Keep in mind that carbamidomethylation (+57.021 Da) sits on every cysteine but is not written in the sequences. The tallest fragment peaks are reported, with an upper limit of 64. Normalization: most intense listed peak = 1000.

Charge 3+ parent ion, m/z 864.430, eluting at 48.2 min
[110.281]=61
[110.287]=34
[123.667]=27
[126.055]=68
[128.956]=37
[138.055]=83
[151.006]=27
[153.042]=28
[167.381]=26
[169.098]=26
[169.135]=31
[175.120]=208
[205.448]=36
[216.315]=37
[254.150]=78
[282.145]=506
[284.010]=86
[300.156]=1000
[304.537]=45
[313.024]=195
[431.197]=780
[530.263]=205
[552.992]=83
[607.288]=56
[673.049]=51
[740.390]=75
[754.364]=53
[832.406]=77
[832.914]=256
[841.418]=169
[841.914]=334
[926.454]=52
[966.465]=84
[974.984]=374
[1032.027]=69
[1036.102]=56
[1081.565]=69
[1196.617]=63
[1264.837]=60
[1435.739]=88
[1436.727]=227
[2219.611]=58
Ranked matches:
#1 (+42.01)-ASVMVLPNSNTPAADLEVQQATHR | high
Backbone bonds with an ion: 9 of 23; Source protein: Ataxin-1 (ATXN1, P54253); Species: Homo sapiens
Annotated peaks: 169.098 internal PA, 175.120 y1, 282.145 b3-H2O, 300.156 b3, 431.197 b4, 530.263 b5, 740.390 b7, 926.454 y17++, 966.465 y18-NH3++, 974.984 y18++, 1081.565 y9, 1196.617 y10, 1435.739 y13

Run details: Material from Homo sapiens was analysed. Proteins were cut into peptides with trypsin. Acquired with HCD fragmentation.